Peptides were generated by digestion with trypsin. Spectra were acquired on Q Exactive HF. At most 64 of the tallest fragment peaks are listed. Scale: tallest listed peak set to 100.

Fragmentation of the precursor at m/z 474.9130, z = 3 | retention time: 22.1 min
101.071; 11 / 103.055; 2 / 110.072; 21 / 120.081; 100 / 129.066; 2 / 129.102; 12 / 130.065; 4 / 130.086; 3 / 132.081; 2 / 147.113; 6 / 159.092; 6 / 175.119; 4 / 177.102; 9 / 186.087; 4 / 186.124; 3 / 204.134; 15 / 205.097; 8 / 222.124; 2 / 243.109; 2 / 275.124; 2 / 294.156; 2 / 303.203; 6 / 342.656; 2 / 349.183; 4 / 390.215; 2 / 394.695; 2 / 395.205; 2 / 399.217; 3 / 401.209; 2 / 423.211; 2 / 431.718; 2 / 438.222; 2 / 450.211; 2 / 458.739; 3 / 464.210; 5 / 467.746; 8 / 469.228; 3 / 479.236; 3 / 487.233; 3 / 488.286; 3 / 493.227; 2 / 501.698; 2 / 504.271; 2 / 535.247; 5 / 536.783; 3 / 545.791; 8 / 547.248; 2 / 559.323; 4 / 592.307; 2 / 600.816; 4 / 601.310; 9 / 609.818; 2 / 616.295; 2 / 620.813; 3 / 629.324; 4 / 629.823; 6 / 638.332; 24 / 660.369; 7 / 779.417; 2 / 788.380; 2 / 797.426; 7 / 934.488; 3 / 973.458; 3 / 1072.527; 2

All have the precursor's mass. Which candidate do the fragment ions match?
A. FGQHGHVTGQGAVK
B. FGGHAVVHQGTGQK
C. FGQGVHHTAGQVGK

C
Matched b and y ion counts: 7 for A, 4 for B and 14 for C.

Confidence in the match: firm
Ion assignments: 101.071 (immonium Q), 110.072 (immonium H), 120.081 (immonium F), 129.066 (AG internal), 129.102 (y1-H2O), 130.086 (y1-NH3), 147.113 (y1), 177.102 (a2), 186.087 (GQ internal), 186.124 (y2-H2O), 204.134 (y2), 205.097 (b2), 243.109 (GQG internal), 275.124 (HH internal), 294.156 (GVH internal), 303.203 (y3), 390.215 (y8-H2O 2+), 399.217 (y8 2+), 458.739 (y9-H2O 2+), 467.746 (y9 2+), 488.286 (y5), 536.783 (y11-H2O 2+), 545.791 (y11 2+), 559.323 (y6), 600.816 (y12-H2O 2+), 601.310 (y12-NH3 2+), 609.818 (y12 2+), 629.324 (y13-H2O 2+), 629.823 (y13-NH3 2+), 638.332 (y13 2+), 660.369 (y7), 779.417 (y8-H2O), 797.426 (y8), 934.488 (y9)